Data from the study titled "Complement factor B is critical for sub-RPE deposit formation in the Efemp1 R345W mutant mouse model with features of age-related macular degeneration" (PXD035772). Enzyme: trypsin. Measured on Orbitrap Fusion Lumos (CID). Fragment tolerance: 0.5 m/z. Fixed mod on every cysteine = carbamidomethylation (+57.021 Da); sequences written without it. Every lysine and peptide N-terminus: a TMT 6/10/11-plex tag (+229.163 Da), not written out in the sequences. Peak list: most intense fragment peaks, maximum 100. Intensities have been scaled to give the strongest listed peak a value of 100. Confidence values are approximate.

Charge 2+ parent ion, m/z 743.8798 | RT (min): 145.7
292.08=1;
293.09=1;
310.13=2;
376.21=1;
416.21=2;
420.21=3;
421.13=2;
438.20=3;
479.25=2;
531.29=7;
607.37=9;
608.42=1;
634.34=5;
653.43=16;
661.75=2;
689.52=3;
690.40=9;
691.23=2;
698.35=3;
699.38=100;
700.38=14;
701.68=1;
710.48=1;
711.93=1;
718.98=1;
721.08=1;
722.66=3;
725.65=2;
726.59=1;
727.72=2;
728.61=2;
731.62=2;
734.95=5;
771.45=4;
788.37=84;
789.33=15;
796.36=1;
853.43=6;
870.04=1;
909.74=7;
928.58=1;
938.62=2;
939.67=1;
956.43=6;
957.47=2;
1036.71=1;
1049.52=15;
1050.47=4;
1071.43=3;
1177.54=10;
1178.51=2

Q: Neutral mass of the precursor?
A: 1485.745 Da, from (m/z − 1.00728) × 2.

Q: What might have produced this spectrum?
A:
#1 WDPAPGPVQQY: 99%

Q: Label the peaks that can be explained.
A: 310.13: y(2), 438.20: y(3), 634.34: y(5), 788.37: y(7), 956.43: y(9), 1071.43: y(10), 416.21: b(1), 531.29: b(2), 699.38: b(4), 796.36: b(5), 853.43: b(6), 1049.52: b(8), 1177.54: b(9), 420.21: y(3)-H2O, 771.45: y(7)-NH3, 734.95: precursor-H2O^2, 700.38: b(4) M+1, 789.33: y(7) M+1, 957.47: y(9) M+1, 1050.47: b(8) M+1, 1178.51: b(9) M+1